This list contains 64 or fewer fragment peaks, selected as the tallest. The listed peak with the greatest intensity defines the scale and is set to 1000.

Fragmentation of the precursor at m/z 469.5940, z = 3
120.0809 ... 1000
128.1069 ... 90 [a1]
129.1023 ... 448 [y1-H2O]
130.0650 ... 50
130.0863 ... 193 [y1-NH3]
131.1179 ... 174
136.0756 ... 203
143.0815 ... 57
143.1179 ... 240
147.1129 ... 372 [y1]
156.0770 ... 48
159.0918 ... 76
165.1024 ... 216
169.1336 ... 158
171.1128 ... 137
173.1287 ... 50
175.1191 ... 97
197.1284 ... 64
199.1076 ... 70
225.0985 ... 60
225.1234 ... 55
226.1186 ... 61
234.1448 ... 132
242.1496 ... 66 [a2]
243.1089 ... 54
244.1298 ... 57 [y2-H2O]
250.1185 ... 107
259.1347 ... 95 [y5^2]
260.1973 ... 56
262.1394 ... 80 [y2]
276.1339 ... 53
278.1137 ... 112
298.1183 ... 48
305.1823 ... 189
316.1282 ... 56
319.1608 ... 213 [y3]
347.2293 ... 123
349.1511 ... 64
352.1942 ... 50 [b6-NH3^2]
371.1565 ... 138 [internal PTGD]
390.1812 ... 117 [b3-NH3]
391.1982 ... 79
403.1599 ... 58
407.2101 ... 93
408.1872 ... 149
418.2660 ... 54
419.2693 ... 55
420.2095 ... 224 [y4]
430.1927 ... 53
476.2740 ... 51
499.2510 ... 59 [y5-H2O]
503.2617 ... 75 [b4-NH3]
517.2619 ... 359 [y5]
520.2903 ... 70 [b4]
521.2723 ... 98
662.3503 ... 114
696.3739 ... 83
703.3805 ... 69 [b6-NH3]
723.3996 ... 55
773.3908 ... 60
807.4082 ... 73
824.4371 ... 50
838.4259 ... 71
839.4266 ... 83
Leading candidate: (ac)-LNHLLSAVPTGDK
Assignment confidence: 85%
Formula: C62H103N17O20; Theoretical neutral mass: 1405.7565 Da; Error: +2.6 ppm; Share of listed intensity explained: 35%; Protein: Major outer sheath protein (TDE_0405, F7IWF6); Measured neutral mass: 1405.760 Da

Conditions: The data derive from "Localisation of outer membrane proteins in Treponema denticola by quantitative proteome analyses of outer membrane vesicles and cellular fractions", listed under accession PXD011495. The sample analysed here came from Treponema denticola ATCC 35405. Label-free proteomics of Treponema denticola outer membrane vesicles and cellular fractions to localise outer membrane proteins and lipoproteins. Whole cell samples are compared with other fractions across replicates. enzyme=trypsin. Run on Q Exactive.